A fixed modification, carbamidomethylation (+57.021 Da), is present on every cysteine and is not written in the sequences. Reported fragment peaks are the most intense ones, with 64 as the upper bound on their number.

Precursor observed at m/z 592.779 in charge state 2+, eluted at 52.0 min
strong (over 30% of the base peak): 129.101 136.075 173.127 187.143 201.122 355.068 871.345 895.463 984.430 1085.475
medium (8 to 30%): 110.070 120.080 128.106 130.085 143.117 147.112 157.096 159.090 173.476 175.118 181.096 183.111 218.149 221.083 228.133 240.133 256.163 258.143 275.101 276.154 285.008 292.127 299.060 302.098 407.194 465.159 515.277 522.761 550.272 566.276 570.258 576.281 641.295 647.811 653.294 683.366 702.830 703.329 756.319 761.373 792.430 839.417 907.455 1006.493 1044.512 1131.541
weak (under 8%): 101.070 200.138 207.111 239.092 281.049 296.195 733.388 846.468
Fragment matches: y1 +K = 147.112 | y2 +E = 276.154 | y3 +M = 407.194 | y4 +Y = 570.258 | y5 +A = 641.295 | y6 +D = 756.319 | y7 +D = 871.345 | y8 +L = 984.430 | y9 +T = 1085.475 | b2 +VT = 201.122 | y1-H2O = 129.101 | y1-NH3 = 130.085 | y2-H2O = 258.143 | b2-H2O = 183.111 | b3-H2O = 296.195 | a2 = 173.127 | internal-DDA = 302.098 | internal-DDAY = 465.159 | immonium Y = 136.075
Candidate sequences:
1. VTLDDAYMEK, confident, 99%
Modified residues: none
Monoisotopic mass: 1183.5431 Da
Share of listed intensity explained: 47%
Backbone bonds with an ion: 9 of 9
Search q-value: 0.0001
Protein: Pyruvate kinase (H4Q32_013535, A0ABQ8LST0)
Position in protein: 319-328
Stretches of unproven order: none

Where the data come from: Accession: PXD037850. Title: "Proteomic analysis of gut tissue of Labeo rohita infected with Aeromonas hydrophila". The sample was taken from Labeo rohita. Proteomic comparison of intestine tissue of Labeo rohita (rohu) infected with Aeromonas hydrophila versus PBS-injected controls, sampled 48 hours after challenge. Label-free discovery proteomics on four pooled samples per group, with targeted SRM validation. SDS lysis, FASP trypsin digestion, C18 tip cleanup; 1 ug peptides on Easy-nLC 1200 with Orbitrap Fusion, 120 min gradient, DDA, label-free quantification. Digestion of the proteins employed trypsin. Tandem mass spectra were obtained on Orbitrap Fusion by means of HCD fragmentation.